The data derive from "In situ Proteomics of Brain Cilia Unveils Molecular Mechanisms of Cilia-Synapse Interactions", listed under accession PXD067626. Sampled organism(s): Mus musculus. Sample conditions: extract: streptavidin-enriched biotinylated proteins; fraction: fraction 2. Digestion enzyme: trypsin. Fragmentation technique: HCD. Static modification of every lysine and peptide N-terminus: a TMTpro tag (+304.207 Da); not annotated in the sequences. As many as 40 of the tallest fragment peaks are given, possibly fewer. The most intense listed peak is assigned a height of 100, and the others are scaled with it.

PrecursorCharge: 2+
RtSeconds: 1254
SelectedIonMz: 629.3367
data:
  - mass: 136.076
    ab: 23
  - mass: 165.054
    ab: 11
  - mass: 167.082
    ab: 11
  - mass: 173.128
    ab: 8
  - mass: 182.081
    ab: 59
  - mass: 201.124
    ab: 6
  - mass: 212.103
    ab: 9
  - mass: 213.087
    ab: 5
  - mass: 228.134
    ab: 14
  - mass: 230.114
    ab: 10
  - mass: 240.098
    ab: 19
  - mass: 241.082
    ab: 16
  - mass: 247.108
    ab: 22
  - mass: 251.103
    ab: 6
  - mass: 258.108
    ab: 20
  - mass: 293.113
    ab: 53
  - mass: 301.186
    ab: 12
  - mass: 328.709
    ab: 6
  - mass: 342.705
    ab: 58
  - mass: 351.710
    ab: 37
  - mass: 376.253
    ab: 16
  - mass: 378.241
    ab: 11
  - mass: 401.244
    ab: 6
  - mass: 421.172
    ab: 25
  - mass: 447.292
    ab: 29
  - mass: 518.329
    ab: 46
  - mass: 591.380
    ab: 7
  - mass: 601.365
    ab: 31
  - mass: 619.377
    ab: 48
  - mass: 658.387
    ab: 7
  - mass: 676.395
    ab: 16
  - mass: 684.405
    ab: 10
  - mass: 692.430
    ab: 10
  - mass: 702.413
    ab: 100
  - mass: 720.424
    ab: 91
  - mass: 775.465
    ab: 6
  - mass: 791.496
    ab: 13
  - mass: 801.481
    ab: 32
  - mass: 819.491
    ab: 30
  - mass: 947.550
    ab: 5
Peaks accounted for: 182.081 -> y1+, 376.253 -> b1+, 447.292 -> b2+, 518.329 -> b3+, 619.377 -> b4+, 720.424 -> b5+, 819.491 -> b6+, 947.550 -> b7+, 293.113 -> y2-H2O+, 421.172 -> y3-H2O+, 601.365 -> b4-H2O+, 702.413 -> b5-H2O+, 801.481 -> b6-H2O+, 591.380 -> a4+, 692.430 -> a5+, 791.496 -> a6+, 173.128 -> int. TV-CO, 201.124 -> int. TV, 228.134 -> int. VQ, 230.114 -> int. QE-CO, 240.098 -> int. QE-H2O, 258.108 -> int. QE, 136.076 -> imm(Y)
Top candidate: AAATTVQEY [99%]
Modified residues: only the fixed ones | Chemical formula: C49[13C]7H89N11[15N]2O19 | Mass error: +1.2 ppm | Intensity explained: 74% | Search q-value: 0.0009 | Species: Mus musculus | Measured neutral mass: 1256.659 Da | Termini: one end was not made by the enzyme | Order not shown by the fragments: none